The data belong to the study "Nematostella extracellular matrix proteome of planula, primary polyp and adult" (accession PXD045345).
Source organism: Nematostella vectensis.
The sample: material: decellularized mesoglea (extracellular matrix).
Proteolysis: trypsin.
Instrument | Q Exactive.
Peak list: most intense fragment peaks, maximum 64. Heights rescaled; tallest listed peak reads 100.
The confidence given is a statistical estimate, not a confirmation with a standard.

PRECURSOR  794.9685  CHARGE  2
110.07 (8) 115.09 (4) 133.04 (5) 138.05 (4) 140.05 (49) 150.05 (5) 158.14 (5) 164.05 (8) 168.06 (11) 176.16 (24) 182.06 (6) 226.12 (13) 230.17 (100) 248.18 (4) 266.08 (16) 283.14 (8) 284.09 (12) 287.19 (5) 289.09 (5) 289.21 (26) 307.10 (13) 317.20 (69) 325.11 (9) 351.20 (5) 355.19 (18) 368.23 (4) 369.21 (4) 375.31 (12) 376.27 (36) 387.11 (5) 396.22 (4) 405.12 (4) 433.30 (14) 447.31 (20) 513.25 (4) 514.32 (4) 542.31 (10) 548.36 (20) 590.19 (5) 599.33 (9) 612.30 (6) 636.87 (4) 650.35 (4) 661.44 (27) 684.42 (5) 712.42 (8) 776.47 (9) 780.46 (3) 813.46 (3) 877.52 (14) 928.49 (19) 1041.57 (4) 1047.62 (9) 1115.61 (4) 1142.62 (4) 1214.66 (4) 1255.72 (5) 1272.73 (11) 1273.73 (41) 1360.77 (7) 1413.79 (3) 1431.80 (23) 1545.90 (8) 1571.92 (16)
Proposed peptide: [TMT6plex]-SPQGLTDLTAK[TMT6plex] (prob. 99%)
PTMs: a TMT 6/10/11-plex tag on the N-terminus and a TMT 6/10/11-plex tag on K11; Calculated monoisotopic mass: 1587.9238 Da; Error: -0.8 ppm; Intensity explained: 52%; Bond coverage: 9 of 10; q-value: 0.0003; Organism: Nematostella vectensis
Peak annotations:
- whole tag, 230.17
- b1, 317.20
- y1, 376.27
- y4, 661.44
- a1, 289.21
- y2, 447.31
- y3, 548.36
- b7, 928.49
- y6, 877.52
- y10, 1272.73
- b3, 542.31
- y8, 1047.62
- y5, 776.47
- b4, 599.33
- b5, 712.42
- internal PQG, 283.14
- internal PQGLTD, 612.30
- a5, 684.42
- y10²⁺, 636.87
- a3, 514.32
- internal PQGL, 396.22
- b8, 1041.57
- b9, 1142.62
- b6, 813.46